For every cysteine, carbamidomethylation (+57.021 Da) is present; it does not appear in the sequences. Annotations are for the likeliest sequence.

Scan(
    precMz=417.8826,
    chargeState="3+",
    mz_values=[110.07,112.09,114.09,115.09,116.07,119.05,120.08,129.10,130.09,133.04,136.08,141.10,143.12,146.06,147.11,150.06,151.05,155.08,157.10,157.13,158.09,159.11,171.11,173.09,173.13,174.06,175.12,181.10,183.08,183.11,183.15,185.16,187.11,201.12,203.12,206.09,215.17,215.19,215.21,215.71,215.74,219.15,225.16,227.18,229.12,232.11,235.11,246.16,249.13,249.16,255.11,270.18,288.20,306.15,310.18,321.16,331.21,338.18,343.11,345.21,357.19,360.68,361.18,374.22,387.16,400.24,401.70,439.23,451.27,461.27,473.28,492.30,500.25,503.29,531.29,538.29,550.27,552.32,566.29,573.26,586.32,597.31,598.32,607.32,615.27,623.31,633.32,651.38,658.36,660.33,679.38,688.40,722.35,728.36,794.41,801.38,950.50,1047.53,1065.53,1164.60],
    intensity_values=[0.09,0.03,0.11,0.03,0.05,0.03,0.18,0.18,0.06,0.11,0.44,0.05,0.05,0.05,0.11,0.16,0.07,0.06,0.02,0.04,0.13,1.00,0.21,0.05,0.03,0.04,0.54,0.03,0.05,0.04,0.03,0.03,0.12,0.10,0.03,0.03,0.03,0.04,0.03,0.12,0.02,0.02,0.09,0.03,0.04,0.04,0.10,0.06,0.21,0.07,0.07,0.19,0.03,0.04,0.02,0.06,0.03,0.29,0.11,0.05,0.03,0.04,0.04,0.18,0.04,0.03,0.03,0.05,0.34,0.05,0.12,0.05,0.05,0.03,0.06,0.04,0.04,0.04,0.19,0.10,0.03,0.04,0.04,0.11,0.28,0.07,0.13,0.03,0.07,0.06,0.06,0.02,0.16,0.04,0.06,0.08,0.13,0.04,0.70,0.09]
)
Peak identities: y1 +R at 175.12; y2 +Y at 338.18; y3 +I at 451.27; y4 +D at 566.29; y5 +L at 679.38; y6 +D at 794.41; y7 +R at 950.50; y8 +D at 1065.53; y9 +V at 1164.60; b2 +SV at 187.11; b5 +DRD at 573.26; b7 +LD at 801.38; y1-NH3 at 158.09; y2-NH3 at 321.16; y8-H2O at 1047.53; a2 at 159.11; int DRD at 387.16; int DRDL at 500.25; immonium R-NH3 at 112.09; immonium Y at 136.08
Best hit: SVDRDLDIYR [99%]
PTMs: none | Formula: C53H86N16O19 | Monoisotopic mass: 1250.6255 Da | Precursor mass error: +0.4 ppm | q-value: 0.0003 | Neutral mass: 1250.626 Da | Residues whose order the peaks leave open: none

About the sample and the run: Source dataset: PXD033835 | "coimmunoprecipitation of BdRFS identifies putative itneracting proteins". Sample species: Brachypodium distachyon. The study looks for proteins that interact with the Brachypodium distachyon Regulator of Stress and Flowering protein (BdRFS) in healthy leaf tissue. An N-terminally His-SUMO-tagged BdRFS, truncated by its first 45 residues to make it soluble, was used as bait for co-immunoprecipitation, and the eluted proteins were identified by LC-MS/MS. Sample details: material: leaf; health: healthy; extract: co-immunoprecipitation eluate, in-gel trypsin digest. The enzyme used for digestion was trypsin. For these measurements the instrument was Q Exactive HF. Where isotope peaks gave a fragment's charge, it was converted to its singly charged m/z.